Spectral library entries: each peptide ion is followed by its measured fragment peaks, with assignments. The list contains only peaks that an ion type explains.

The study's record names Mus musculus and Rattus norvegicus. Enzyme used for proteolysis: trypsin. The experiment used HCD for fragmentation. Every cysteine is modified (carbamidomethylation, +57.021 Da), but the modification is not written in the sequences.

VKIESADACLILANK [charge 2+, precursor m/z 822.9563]
129.10	999	y1-H2O
130.09	159	y1-NH3
147.11	210	y1
228.17	303	b2
261.16	142	y2
332.19	175	y3
341.25	132	b3
445.28	173	y4
644.32	79	y12-NH3++
974.47	81	b9
1017.53	81	y9
1069.55	69	b10-H2O
1087.54	95	b10
1088.54	105	b10 M+1
1175.60	149	y11
1286.64	132	y12-H2O
1304.65	152	y12
Confidence: near certain

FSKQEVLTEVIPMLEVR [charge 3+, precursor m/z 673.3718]
102.06	70	imm E
104.05	29	imm M
120.08	143	imm F
175.12	113	y1
187.14	60	int LT-CO
197.13	51	int LT-H2O
201.11	33	int PM-CO
215.14	41	int LT
229.10	27	int PM
231.10	55	int TE
274.19	103	y2
330.17	41	int TEV
372.71	192	y6++
458.25	55	b8-H2O++
467.26	28	b8++
471.23	34	int PMLE
516.31	80	y4
522.77	57	b9-H2O++
531.78	68	b9++
620.30	32	b5
647.35	96	y5
719.37	76	b6
727.38	33	y6-NH3
744.40	999	y6
764.42	48	y13++
832.45	68	b7
857.49	151	y7
933.50	33	b8
956.56	60	y8
1044.54	31	b9-H2O
1062.54	103	b9
1085.60	31	y9
1161.61	55	b10
Confidence: near certain

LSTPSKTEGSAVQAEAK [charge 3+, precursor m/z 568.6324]
129.10	999	y1-H2O
130.09	211	y1-NH3
147.11	411	y1
173.13	574	a2
183.11	304	b2-H2O
201.12	539	b2
218.15	454	y2
284.16	432	b3-H2O
313.19	315	int PSK
418.23	411	y4
468.24	155	b5-H2O
494.74	177	b10++
528.27	147	y5-H2O
529.26	233	y5-NH3
546.29	608	y5
609.82	229	y12++
610.31	186	y12++ M+1
645.35	470	y6
653.33	177	y13++
692.85	155	y14-H2O++
701.86	965	y14++
716.39	170	y7
752.39	307	y15++
795.89	180	y16++
860.44	500	y9
989.48	324	y10
1090.53	497	y11
Confidence: near certain

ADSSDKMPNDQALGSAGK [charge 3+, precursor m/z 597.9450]
101.07	307	imm Q
104.05	112	imm M
129.10	999	y1-H2O
130.09	112	y1-NH3
147.11	244	y1
159.08	535	a2
173.09	122	y4-NH3++
186.12	192	y2-H2O
187.07	771	b2
187.11	103	y2-NH3
204.13	280	y2
212.10	128	int PN
244.13	146	int DK
274.10	130	b3
275.17	166	y3
362.20	112	y4
418.19	146	int SSDK
419.22	643	y5
529.27	112	y11++
531.22	243	b10++
532.31	687	y6
603.35	520	y7
714.37	272	y8-NH3
731.40	132	y8
803.38	165	y16++
846.43	113	y9
1040.49	131	y11-NH3
1057.53	619	y11
Confidence: near certain